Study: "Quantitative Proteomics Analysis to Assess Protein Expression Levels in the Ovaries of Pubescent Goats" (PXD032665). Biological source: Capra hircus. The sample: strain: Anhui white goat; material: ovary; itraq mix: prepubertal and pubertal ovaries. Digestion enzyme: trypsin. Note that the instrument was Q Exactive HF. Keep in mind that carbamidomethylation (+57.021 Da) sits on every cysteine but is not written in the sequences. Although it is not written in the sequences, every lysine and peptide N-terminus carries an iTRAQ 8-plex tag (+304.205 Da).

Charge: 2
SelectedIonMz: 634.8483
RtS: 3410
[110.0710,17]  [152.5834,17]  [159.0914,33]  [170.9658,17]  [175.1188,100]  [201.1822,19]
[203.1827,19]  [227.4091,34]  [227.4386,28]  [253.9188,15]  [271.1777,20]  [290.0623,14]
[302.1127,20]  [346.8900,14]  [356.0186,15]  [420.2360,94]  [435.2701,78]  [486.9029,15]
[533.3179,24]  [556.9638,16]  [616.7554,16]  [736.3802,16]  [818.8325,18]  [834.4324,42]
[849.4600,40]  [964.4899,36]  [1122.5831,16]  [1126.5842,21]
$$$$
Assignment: DIWDFLR (medium)
Explained peaks: 159.0914 [imm. W], 175.1188 [y1], 271.1777 [y2-NH3], 302.1127 [int(WD)], 420.2360 [b1], 435.2701 [y3], 533.3179 [b2], 736.3802 [y5], 834.4324 [b4], 849.4600 [y6]